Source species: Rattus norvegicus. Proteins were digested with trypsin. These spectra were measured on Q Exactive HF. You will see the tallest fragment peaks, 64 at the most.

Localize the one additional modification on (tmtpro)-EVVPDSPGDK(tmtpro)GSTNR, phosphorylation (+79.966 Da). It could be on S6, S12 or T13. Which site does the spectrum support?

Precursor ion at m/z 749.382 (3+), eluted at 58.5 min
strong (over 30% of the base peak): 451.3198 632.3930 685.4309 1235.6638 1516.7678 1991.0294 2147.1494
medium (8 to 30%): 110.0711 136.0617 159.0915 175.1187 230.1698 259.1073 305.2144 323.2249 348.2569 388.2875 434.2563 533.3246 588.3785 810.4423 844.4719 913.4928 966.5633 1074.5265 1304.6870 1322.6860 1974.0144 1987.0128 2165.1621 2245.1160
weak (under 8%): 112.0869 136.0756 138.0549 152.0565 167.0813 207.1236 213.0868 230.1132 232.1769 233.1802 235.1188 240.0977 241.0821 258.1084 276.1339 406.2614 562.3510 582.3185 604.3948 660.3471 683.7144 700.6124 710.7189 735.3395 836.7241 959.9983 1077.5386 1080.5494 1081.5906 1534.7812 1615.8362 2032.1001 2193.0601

There is a fit between y6 at 966.5633, y7 at 1081.5906 and y9 at 1235.6638 and S6, and none between y6 at 966.5633, y7 at 1081.5906 and y9 at 1235.6638 and S12. ion(s): y6 at 966.5633, y7 at 1081.5906 and y9 at 1235.6638 | fits: S6 | does not fit: T13. With the modification at S6, the peptide reads (tmtpro)-EVVPDS(ph)PGDK(tmtpro)GSTNR.

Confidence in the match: 99%
Ions assigned: imm(R-NH3) (112.0869), y1 (175.1187), cleaved tag (305.2144), a1 (406.2614), b1 (434.2563), b2 (533.3246), a3 (604.3948), b3 (632.3930), b5 (844.4719), b6-H3PO4 (913.4928), y6 (966.5633), y7 (1081.5906), y9 (1235.6638), y10-H3PO4 (1304.6870), y12-H3PO4 (1516.7678), y13-H3PO4 (1615.8362)